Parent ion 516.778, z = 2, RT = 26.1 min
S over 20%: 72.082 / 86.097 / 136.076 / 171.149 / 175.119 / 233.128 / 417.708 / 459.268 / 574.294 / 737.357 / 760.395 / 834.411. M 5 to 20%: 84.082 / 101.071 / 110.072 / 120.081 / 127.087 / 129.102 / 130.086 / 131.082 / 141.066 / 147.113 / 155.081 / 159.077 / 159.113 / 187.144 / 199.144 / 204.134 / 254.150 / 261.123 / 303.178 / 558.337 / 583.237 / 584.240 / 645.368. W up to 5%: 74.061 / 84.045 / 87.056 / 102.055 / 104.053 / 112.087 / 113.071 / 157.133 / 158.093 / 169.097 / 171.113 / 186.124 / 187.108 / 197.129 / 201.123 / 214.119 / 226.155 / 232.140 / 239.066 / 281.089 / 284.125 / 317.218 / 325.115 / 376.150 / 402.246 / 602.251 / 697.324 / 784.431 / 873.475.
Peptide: VVPYDGGVAR (firm, 99%)
Mods: none
Chemical formula: C46H73N13O14
Bonds covered: 4 of 9
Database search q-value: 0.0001
Protein match: Thiamine pyrimidine synthase (MXAN_2831, Q1D8I1)
Species: Myxococcus xanthus
Order taken from the database: Y4-G6, G7-A9
Peaks accounted for:
* 175.119 = y1
* 402.246 = y4
* 737.357 = y7
* 834.411 = y8
* 417.708 = y8²⁺
* 199.144 = b2
* 158.093 = y1-NH3
* 171.149 = a2
* 214.119 = GGV internal
* 376.150 = PYD internal
* 72.082 = imm V
* 112.087 = imm R-NH3
* 136.076 = imm Y

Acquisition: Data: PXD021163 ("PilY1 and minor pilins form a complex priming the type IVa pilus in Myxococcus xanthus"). The sample is from Myxococcus xanthus DK 1622. Conditions of this sample: strain: DK1622 derivative. Enzymatic digestion was performed using trypsin. Data acquired on Q Exactive.